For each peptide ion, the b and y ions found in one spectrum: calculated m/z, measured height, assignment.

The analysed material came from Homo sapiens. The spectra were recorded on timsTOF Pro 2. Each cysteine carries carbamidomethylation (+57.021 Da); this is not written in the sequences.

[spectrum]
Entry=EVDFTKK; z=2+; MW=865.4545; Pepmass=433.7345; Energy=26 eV
Mass	Relative intensity	annotation
737.42	41	y6
720.36	34	b6
638.35	89	y5
523.32	43	y4
376.26	57	y3
344.15	100	b3

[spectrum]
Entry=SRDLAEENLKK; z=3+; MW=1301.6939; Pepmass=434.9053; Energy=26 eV
Mass	Relative intensity	annotation
915.42	16	b8
831.46	14	y7
801.37	34	b7
760.42	48	y6
672.33	45	b6
631.38	33	y5
543.29	72	b5
502.33	44	y4
472.25	73	b4
359.17	100	b3

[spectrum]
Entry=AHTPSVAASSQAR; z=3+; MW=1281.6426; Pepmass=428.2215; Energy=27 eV
Mass	Relative intensity	annotation
876.45	6	y9
822.41	4	b9
789.42	3	y8
735.38	4	b8
690.35	38	y7
664.34	20	b7
619.32	100	y6
593.30	31	b6
548.28	28	y5
494.24	24	b5
461.25	71	y4
374.21	10	y3
368.19	8	b8^2+
310.16	4	y6^2+
310.15	32	b3
246.16	18	y2
231.13	11	y4^2+
209.10	14	b2

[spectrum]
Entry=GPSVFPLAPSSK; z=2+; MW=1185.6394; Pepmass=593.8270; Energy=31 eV
Mass	Relative intensity	annotation
1032.57	17	y10
945.54	14	y9
846.47	91	y8
769.42	14	b8
699.40	100	y7
602.35	27	y6
489.27	74	y5
488.25	21	b5
418.23	68	y4
341.18	33	b4
321.18	35	y3
242.11	25	b3
234.14	41	y2